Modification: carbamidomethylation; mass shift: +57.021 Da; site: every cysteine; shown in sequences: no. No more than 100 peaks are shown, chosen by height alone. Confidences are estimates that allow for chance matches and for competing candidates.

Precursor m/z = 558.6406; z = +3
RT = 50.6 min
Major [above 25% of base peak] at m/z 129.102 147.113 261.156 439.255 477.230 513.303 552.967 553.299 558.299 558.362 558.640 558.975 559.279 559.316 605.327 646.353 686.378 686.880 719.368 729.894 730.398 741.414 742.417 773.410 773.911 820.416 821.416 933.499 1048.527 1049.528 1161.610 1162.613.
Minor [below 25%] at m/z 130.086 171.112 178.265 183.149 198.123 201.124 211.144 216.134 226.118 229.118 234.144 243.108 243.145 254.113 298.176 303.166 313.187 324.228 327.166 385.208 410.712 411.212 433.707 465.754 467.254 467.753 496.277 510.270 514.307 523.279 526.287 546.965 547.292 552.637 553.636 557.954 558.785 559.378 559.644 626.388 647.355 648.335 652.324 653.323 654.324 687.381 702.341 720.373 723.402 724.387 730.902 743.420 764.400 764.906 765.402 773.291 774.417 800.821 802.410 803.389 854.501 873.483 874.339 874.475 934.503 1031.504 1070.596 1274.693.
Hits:
- KSSPLLDITNKSENK - confident
Modified residues: none | Formula: C71H124N20O26 | Monoisotopic mass: 1672.8996 Da | Error: +0.2 ppm | Explained intensity: 73% | Backbone bonds with an ion: 13 of 14 | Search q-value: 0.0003 | Source protein: Shugoshin (SGO1, Q08490) | Position in protein: 485-499 | Taxon: Saccharomyces cerevisiae | Measured neutral mass: 1672.900 Da | Residues whose order the peaks leave open: S12-E13
Peak labels: 147.113 -> y(1), 261.156 -> y(2), 477.230 -> y(4), 605.327 -> y(5), 719.368 -> y(6), 820.416 -> y(7), 410.712 -> y(7)(2+), 933.499 -> y(8), 467.254 -> y(8)(2+), 1048.527 -> y(9), 1161.610 -> y(10), 1274.693 -> y(11), 686.378 -> y(12)(2+), 729.894 -> y(13)(2+), 773.410 -> y(14)(2+), 216.134 -> b(2), 303.166 -> b(3), 513.303 -> b(5), 626.388 -> b(6), 741.414 -> b(7), 854.501 -> b(8), 764.400 -> b(14)(2+), 129.102 -> y(1)-H2O, 130.086 -> y(1)-NH3, 243.145 -> y(2)-H2O, 702.341 -> y(6)-NH3, 802.410 -> y(7)-H2O, 803.389 -> y(7)-NH3, 1031.504 -> y(9)-NH3, 198.123 -> b(2)-H2O, 496.277 -> b(5)-NH3, 723.402 -> b(7)-H2O, 724.387 -> b(7)-NH3, 552.637 -> p-H2O(3+), 552.967 -> p-NH3(3+), 558.640 -> p(3+), 183.149 -> int. PL-CO, 201.124 -> int. LD-CO, 211.144 -> int. PL, 229.118 -> int. LD, 298.176 -> int. SPL, 324.228 -> int. PLL, 385.208 -> int. SSPL, 439.255 -> int. PLLD, 411.212 -> y(7)(2+) iso1, 467.753 -> y(8)(2+) iso1, 514.307 -> b(5) iso1, 553.299 -> p-NH3(3+) iso1, 553.636 -> p-NH3(3+) iso2, 558.975 -> p(3+) iso1, 686.880 -> y(12)(2+) iso1, 687.381 -> y(12)(2+) iso2, 720.373 -> y(6) iso1, 730.398 -> y(13)(2+) iso1, 730.902 -> y(13)(2+) iso2, 742.417 -> b(7) iso1, 743.420 -> b(7) iso2, 764.906 -> b(14)(2+) iso1, 765.402 -> b(14)(2+) iso2, 773.911 -> y(14)(2+) iso1, 774.417 -> y(14)(2+) iso2, 821.416 -> y(7) iso1, 934.503 -> y(8) iso1, 1049.528 -> y(9) iso1, 1162.613 -> y(10) iso1

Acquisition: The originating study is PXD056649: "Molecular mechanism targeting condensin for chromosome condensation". The sample was obtained from Saccharomyces cerevisiae. Experimental condition: material: recombinant full-length Sgo1 with condensin holo-complex; treatment: BS3 crosslinking; extract: gel band, GluC then trypsin digest. The peptides come from proteins digested with trypsin. Data were collected on Orbitrap Fusion Lumos.